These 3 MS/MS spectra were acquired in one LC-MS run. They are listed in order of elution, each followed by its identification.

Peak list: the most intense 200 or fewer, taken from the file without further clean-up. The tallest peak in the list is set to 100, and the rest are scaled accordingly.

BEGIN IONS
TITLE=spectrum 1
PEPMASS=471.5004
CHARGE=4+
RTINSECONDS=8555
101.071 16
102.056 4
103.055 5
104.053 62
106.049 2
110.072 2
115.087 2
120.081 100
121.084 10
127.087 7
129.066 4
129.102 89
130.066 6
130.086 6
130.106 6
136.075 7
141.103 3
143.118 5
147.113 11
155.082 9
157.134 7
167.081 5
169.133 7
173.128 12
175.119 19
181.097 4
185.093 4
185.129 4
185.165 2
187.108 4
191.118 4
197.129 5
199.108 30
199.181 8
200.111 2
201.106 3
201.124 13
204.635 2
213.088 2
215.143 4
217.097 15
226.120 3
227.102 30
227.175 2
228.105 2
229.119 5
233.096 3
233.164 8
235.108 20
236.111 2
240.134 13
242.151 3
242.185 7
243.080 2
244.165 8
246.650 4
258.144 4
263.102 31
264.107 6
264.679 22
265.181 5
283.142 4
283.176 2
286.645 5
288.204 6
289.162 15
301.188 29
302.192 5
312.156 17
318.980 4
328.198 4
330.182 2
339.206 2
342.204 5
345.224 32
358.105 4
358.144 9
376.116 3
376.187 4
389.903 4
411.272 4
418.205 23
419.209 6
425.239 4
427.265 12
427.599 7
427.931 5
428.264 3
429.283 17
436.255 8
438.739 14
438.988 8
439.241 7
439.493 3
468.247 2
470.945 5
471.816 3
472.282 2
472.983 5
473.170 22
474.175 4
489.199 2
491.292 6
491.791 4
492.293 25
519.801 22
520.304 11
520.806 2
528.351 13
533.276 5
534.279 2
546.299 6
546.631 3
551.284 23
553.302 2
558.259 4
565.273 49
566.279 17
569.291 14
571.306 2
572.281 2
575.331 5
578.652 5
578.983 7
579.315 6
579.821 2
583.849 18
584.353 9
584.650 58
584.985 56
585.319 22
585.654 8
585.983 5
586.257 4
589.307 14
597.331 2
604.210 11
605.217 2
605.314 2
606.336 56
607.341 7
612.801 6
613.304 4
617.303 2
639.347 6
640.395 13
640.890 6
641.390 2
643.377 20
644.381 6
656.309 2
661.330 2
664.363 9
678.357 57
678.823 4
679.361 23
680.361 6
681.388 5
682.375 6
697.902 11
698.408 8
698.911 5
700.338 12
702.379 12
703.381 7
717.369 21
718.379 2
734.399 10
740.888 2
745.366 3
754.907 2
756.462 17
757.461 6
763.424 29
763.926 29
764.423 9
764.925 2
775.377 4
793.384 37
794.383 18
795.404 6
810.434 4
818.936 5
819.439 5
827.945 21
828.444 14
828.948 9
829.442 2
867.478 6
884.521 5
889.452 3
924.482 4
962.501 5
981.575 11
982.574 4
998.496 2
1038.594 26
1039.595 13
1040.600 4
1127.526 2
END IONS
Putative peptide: MPEMDLKGPQLDVKGPK (confidence 0.99)
Explained intensity: 44%
Source protein: Protein AHNAK2 (AHNAK2, Q8IVF2)
Position in protein: 2576-2592
Neutral mass: 1881.972 Da
Assigned peaks: [(147.113, "y1"), (244.165, "y2"), (301.188, "y3"), (429.283, "y4"), (215.143, "y4^2+"), (528.351, "y5"), (264.679, "y5^2+"), (643.377, "y6"), (756.462, "y7"), (884.521, "y8"), (981.575, "y9"), (491.292, "y9^2+"), (1038.594, "y10"), (519.801, "y10^2+"), (583.849, "y11^2+"), (640.395, "y12^2+"), (427.265, "y12^3+"), (697.902, "y13^2+"), (763.424, "y14^2+"), (827.945, "y15^2+"), (584.650, "y16^3+"), (438.739, "y16^4+"), (358.144, "b3"), (604.210, "b5"), (1127.526, "b10"), (129.102, "y1-H2O"), (130.086, "y1-NH3"), (283.176, "y3-H2O"), (411.272, "y4-H2O"), (575.331, "y11-NH3^2+"), (754.907, "y14-NH3^2+"), (818.936, "y15-H2O^2+"), (201.106, "a2"), (283.142, "int(GPQ)"), (339.206, "int(PQL)"), (358.105, "int(EMD-H2O)"), (376.116, "int(EMD)"), (473.170, "int(PEMD)"), (489.199, "int(EMDL)"), (553.302, "int(PQLDV)"), (586.257, "int(PEMDL)"), (101.071, "immonium Q"), (102.056, "immonium E"), (104.053, "immonium M"), (130.106, "y1-H2O isotope"), (265.181, "y5^2+ isotope"), (302.192, "y3 isotope"), (427.599, "y12^3+ isotope"), (427.931, "y12^3+ 2nd isotope"), (428.264, "y12^3+ 3rd isotope"), (438.988, "y16^4+ isotope"), (439.241, "y16^4+ 2nd isotope"), (439.493, "y16^4+ 3rd isotope"), (474.175, "int(PEMD) isotope"), (491.791, "y9^2+ isotope"), (520.304, "y10^2+ isotope"), (520.806, "y10^2+ 2nd isotope"), (584.353, "y11^2+ isotope"), (584.985, "y16^3+ isotope"), (585.319, "y16^3+ 2nd isotope"), (585.654, "y16^3+ 3rd isotope"), (605.217, "b5 isotope"), (644.381, "y6 isotope"), (698.408, "y13^2+ isotope"), (698.911, "y13^2+ 2nd isotope"), (757.461, "y7 isotope"), (763.926, "y14^2+ isotope"), (764.423, "y14^2+ 2nd isotope"), (764.925, "y14^2+ 3rd isotope"), (819.439, "y15-H2O^2+ isotope"), (828.444, "y15^2+ isotope"), (828.948, "y15^2+ 2nd isotope"), (829.442, "y15^2+ 3rd isotope"), (982.574, "y9 isotope"), (1039.595, "y10 isotope"), (1040.600, "y10 2nd isotope")]

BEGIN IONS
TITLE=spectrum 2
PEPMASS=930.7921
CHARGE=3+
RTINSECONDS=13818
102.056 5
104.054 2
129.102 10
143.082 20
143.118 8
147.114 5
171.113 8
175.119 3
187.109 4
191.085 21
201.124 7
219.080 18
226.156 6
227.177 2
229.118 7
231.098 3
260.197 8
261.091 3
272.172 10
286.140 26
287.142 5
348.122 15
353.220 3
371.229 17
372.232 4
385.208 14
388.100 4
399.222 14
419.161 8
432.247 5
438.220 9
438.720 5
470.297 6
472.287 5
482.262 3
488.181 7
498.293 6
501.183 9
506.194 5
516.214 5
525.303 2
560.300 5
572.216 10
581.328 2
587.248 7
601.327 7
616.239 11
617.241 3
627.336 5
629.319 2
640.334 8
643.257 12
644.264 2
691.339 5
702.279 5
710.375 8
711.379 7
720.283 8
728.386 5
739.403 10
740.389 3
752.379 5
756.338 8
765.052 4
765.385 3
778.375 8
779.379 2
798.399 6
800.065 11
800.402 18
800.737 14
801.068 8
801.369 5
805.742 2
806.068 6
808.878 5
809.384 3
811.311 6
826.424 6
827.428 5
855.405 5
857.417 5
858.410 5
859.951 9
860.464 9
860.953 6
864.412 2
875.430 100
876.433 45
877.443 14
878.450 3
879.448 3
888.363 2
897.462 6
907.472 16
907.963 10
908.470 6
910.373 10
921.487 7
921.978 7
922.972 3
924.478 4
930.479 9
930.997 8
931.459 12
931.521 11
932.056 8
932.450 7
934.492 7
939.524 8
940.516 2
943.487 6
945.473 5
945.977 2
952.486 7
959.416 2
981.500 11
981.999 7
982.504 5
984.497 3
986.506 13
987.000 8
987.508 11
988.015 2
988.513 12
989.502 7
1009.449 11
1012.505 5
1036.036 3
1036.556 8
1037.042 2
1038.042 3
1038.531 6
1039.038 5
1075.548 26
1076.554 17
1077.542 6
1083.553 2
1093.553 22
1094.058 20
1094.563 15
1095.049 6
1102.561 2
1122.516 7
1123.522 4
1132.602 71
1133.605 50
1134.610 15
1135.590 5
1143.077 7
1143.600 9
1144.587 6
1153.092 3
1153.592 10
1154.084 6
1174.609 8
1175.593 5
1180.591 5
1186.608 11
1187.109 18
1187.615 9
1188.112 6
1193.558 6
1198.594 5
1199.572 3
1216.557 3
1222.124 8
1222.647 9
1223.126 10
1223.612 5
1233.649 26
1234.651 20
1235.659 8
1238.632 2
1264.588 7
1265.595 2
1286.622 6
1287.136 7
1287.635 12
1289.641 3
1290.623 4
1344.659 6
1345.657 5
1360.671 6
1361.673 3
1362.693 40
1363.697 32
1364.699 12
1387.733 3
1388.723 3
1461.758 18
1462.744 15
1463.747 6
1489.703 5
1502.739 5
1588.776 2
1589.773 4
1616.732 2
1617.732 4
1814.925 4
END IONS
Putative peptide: SMEASVDVSAPKVEADVSLPSMQGDLK (confidence 0.99)
Explained intensity: 39%
Source protein: Protein AHNAK2 (AHNAK2, Q8IVF2)
Position in protein: 3656-3682
Neutral mass: 2789.354 Da
Assigned peaks: [(147.114, "y1"), (260.197, "y2"), (432.247, "y4"), (560.300, "y5"), (691.339, "y6"), (778.375, "y7"), (875.430, "y8"), (438.220, "y8^2+"), (988.513, "y9"), (1075.548, "y10"), (1174.609, "y11"), (1289.641, "y12"), (1360.671, "y13"), (1489.703, "y14"), (1588.776, "y15"), (907.472, "y17^2+"), (986.506, "y19^2+"), (1036.036, "y20^2+"), (1093.553, "y21^2+"), (1143.077, "y22^2+"), (1186.608, "y23^2+"), (1222.124, "y24^2+"), (1286.622, "y25^2+"), (219.080, "b2"), (348.122, "b3"), (419.161, "b4"), (506.194, "b5"), (720.283, "b7"), (1616.732, "b16"), (808.878, "b16^2+"), (858.410, "b17^2+"), (129.102, "y1-H2O"), (857.417, "y8-H2O"), (934.492, "y18-NH3^2+"), (488.181, "b5-H2O"), (587.248, "b6-H2O"), (702.279, "b7-H2O"), (888.363, "b9-H2O"), (959.416, "b10-H2O"), (1199.572, "b24-H2O^2+"), (191.085, "a2"), (286.140, "int(ADV)"), (385.208, "int(SLPS)"), (525.303, "int(PKVEA)"), (616.239, "int(PSMQGD)"), (640.334, "int(PKVEAD)"), (102.056, "immonium E"), (104.054, "immonium M"), (287.142, "int(ADV) isotope"), (438.720, "y8^2+ isotope"), (617.241, "int(PSMQGD) isotope"), (779.379, "y7 isotope"), (809.384, "b16^2+ isotope"), (876.433, "y8 isotope"), (877.443, "y8 2nd isotope"), (878.450, "y8 3rd isotope"), (987.000, "y19^2+ isotope"), (987.508, "y19^2+ 2nd isotope"), (988.015, "y19^2+ 3rd isotope"), (1076.554, "y10 isotope"), (1094.058, "y21^2+ isotope"), (1094.563, "y21^2+ 2nd isotope"), (1187.109, "y23^2+ isotope"), (1187.615, "y23^2+ 2nd isotope"), (1188.112, "y23^2+ 3rd isotope"), (1361.673, "y13 isotope"), (1589.773, "y15 isotope"), (1617.732, "b16 isotope")]

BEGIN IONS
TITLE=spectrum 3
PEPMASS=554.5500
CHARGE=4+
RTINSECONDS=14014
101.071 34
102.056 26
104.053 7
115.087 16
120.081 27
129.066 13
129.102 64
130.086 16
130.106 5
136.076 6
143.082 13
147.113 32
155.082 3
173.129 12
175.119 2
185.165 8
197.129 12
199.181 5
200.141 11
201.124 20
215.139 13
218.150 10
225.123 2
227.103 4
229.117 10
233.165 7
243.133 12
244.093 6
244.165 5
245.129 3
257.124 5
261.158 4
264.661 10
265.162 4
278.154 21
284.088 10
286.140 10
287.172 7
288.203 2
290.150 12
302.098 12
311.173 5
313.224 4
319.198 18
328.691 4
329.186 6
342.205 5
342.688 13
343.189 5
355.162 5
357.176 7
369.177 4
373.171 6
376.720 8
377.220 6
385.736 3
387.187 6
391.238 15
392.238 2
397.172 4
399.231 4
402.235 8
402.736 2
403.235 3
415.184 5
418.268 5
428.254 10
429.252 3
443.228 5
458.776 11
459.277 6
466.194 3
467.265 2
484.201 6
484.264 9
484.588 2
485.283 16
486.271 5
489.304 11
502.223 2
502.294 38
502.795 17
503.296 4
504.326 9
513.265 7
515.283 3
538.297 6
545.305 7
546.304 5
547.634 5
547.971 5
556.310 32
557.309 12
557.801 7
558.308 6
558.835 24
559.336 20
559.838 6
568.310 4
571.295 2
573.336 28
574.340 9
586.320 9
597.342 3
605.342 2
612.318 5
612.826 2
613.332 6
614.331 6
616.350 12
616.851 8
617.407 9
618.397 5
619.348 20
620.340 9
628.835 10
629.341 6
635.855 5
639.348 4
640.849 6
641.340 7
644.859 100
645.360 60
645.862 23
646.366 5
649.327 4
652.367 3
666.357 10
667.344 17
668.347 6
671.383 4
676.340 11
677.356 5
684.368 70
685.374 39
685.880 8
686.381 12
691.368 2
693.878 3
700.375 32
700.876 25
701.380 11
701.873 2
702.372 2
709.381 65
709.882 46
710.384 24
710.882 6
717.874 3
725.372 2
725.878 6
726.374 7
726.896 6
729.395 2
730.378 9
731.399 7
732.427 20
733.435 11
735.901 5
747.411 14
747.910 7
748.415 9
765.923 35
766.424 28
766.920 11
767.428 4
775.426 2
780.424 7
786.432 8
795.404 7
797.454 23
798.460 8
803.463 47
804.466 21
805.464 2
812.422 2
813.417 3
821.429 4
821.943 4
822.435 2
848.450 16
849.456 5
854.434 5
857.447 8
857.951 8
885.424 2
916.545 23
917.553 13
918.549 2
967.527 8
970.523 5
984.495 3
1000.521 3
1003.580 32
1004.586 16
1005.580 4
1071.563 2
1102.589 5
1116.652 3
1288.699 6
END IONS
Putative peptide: AKLDGAQLEGDLSLADKAVTAK as its M+1 isotope (confidence 0.90)
Explained intensity: 67%
Source protein: Protein AHNAK2 (AHNAK2, Q8IVF2)
Position in protein: 1633-1654
Neutral mass: 2214.171 Da (M+1 peak)
Assigned peaks: [(147.113, "y1"), (218.150, "y2"), (319.198, "y3"), (418.268, "y4"), (489.304, "y5"), (732.427, "y7"), (803.463, "y8"), (402.235, "y8^2+"), (916.545, "y9"), (458.776, "y9^2+"), (1003.580, "y10"), (502.294, "y10^2+"), (558.835, "y11^2+"), (616.350, "y12^2+"), (644.859, "y13^2+"), (709.381, "y14^2+"), (765.923, "y15^2+"), (200.141, "b2"), (313.224, "b3"), (428.254, "b4"), (556.310, "b6"), (684.368, "b7"), (342.688, "b7^2+"), (797.454, "b8"), (399.231, "b8^2+"), (666.357, "b20^3+"), (129.102, "y1-H2O"), (130.086, "y1-NH3"), (201.124, "y2-NH3"), (786.432, "y8-NH3"), (635.855, "y13-H2O^2+"), (700.375, "y14-H2O^2+"), (467.265, "b5-H2O"), (538.297, "b6-H2O"), (667.344, "b7-NH3"), (780.424, "b8-NH3"), (129.066, "int(GA)"), (215.139, "int(LE-CO)"), (225.123, "int(LE-H2O)"), (229.117, "int(LD)"), (243.133, "int(LE)"), (244.093, "int(DGA)"), (257.124, "int(GAQ)"), (284.088, "int(EGD-H2O)"), (286.140, "int(LDG)"), (302.098, "int(EGD)"), (357.176, "int(LDGA)"), (373.171, "int(GDLS)"), (387.187, "int(SLAD)"), (415.184, "int(LEGD)"), (101.071, "immonium Q"), (102.056, "immonium E"), (130.106, "y1-H2O isotope"), (343.189, "b7^2+ isotope"), (402.736, "y8^2+ isotope"), (459.277, "y9^2+ isotope"), (502.795, "y10^2+ isotope"), (503.296, "y10^2+ 2nd isotope"), (557.309, "b6 isotope"), (558.308, "b6 2nd isotope"), (559.336, "y11^2+ isotope"), (559.838, "y11^2+ 2nd isotope"), (616.851, "y12^2+ isotope"), (645.360, "y13^2+ isotope"), (645.862, "y13^2+ 2nd isotope"), (646.366, "y13^2+ 3rd isotope"), (668.347, "b7-NH3 isotope"), (685.374, "b7 isotope"), (686.381, "b7 2nd isotope"), (700.876, "y14-H2O^2+ isotope"), (701.380, "y14-H2O^2+ 2nd isotope"), (709.882, "y14^2+ isotope"), (710.384, "y14^2+ 2nd isotope"), (710.882, "y14^2+ 3rd isotope"), (733.435, "y7 isotope"), (766.424, "y15^2+ isotope"), (766.920, "y15^2+ 2nd isotope"), (767.428, "y15^2+ 3rd isotope"), (798.460, "b8 isotope"), (804.466, "y8 isotope"), (805.464, "y8 2nd isotope"), (917.553, "y9 isotope"), (918.549, "y9 2nd isotope"), (1004.586, "y10 isotope")]
Probable second peptide in the scan: AAFIKAEKENPGLTQDIIMK, 4+, precursor 555.06. Ions: b2 143.082, y2 278.154, b3 290.150, y3 391.238, b4 403.235, y4 504.326, y5 619.348, y6 747.411, y7 848.450, b10 1102.589

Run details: Species: Homo sapiens. Sample conditions: strain: HCC1143; material: cells; extract: HLA class I bound peptides (immunoprecipitation); method: Q Exactive. Dissociation method: HCD.